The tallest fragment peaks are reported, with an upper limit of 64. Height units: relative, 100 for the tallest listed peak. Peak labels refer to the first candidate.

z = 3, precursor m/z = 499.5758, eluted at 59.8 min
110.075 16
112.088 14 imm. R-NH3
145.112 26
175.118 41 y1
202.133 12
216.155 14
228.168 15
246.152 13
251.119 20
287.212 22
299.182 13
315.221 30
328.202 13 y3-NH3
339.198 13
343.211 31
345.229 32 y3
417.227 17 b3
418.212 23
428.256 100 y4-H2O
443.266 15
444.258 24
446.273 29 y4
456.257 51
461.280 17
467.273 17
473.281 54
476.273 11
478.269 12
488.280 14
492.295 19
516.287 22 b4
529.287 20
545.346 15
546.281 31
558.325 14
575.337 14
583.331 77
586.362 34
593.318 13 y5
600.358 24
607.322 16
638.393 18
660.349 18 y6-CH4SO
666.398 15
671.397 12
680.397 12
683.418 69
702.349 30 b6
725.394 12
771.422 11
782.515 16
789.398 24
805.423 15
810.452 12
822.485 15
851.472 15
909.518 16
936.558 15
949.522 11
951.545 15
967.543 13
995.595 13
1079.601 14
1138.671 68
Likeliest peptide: (+144.10)-QSGVADAMM(+15.99)TGIR [75%]; alternatively (+144.10)-QSGVADAM(+15.99)MTGIR [25%]
Too few site-determining ions to place the modification firmly.

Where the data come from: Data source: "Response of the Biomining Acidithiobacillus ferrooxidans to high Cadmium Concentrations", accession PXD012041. Material from Acidithiobacillus ferrooxidans ATCC 53993 was analysed. Sample details: strain: ATCC 53993; material: cells; itraq mix: control (114), adapted to 100 mM CdSO4 (115), 60 min shock in 75 mM CdSO4 (116). Digested with trypsin. The instrument in this experiment was TripleTOF 5600.